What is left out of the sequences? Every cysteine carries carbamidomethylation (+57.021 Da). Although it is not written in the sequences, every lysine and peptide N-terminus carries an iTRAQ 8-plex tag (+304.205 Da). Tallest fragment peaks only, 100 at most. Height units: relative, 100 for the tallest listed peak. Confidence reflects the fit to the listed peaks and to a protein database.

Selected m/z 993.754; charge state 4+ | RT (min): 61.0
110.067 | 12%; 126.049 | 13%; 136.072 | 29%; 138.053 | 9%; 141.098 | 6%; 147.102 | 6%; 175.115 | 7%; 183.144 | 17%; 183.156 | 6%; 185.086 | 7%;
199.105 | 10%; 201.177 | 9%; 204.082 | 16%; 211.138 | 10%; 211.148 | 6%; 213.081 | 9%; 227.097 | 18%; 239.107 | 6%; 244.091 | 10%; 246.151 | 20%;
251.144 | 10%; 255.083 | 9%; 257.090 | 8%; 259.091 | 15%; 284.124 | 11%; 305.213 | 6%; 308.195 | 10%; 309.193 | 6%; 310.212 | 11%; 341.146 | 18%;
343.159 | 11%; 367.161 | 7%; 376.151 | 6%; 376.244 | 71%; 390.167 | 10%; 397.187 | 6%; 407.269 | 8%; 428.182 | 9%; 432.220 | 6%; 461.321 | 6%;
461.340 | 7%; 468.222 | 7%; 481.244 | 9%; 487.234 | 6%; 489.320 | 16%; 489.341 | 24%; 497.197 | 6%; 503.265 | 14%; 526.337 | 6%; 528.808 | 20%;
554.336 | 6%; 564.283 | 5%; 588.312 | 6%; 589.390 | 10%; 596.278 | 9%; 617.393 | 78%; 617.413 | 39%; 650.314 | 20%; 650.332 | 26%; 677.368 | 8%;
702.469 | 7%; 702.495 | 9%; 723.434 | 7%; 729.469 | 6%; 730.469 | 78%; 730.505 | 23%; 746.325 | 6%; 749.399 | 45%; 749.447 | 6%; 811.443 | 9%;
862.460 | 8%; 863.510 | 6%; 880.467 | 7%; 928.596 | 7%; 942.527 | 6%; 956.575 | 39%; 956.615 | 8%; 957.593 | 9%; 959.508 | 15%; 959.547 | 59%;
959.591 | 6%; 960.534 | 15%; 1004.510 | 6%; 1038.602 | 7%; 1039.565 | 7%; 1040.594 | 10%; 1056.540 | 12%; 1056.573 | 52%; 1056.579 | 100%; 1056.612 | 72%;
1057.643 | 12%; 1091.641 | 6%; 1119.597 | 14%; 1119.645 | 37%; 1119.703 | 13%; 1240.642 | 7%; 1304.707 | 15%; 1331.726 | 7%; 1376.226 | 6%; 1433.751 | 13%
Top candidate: ALQLPEYPDQSSVDQVLHTLETFPPIVFAGEAR
Estimated confidence: strong, 90%
Other contenders: none in contention
Calculated monoisotopic mass: 3971.0623 Da
Bonds covered: 15 of 32
Fragment ions:
y4	432.220
y5	503.265
y6	650.332
y7	749.399
y9	959.547
y10	1056.579
y10++	528.808
y12	1304.707
y13	1433.751
b1	376.244
b2	489.341
b3	617.393
b4	730.469
b6	956.575
b7	1119.645
b9	1331.726
y9-NH3	942.527
y10-NH3	1039.565
b22-H2O++	1376.226
a2	461.340
a3	589.390
a7	1091.641
int PIV	310.212
int PDQ	341.146
int YPD	376.151
int PEY	390.167
int PPIV	407.269
int PDQS	428.182
int HTLE	481.244
int PPIVF	554.336
whole tag	305.213

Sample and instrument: The material is from Arachis hypogaea. Recorded for this sample: run type: fraction series; material: shell; extract: high-pH reversed-phase peptide fraction; itraq channels: mixed treatment conditions. The peptides come from proteins digested with trypsin. The mass spectrometer used for acquisition was TripleTOF 5600.